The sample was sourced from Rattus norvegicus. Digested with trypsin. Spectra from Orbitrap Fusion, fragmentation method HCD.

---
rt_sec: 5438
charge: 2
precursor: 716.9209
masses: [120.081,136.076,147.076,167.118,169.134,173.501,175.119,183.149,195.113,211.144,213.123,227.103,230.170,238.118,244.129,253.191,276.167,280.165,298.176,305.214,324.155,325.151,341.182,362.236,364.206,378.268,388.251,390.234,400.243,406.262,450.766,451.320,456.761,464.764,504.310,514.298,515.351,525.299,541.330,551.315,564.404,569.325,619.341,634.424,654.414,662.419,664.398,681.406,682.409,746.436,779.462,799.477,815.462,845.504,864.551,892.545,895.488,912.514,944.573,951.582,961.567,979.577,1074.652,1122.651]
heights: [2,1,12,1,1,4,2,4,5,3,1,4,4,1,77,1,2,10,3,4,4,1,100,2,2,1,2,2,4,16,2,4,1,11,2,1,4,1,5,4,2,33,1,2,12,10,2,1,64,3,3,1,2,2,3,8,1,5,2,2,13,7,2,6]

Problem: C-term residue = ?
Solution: The residue is glutamine (Q).

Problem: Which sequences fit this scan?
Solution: (+304.21)-TYLPLSLPPQ - 99%

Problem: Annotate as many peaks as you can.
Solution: 341.18 = y3; 244.13 = y2; 682.41 = b3; 569.33 = b2; 406.26 = b1; 961.57 = b6-H2O; 654.41 = a3; 147.08 = y1; 280.17 = internal PLS-H2O; 892.55 = b5; 979.58 = b6; 541.33 = a2; 195.11 = internal PP; 305.21 = whole tag; 551.32 = b2-H2O; 324.16 = y3-NH3; 183.15 = internal LP-CO; 227.10 = y2-NH3; 779.46 = b4; 864.55 = a5; 211.14 = internal LP; 298.18 = internal PLS; 951.58 = a6; 1074.65 = b7-H2O; 664.40 = b3-H2O; 378.27 = a1; 167.12 = internal PP-CO; 136.08 = imm Y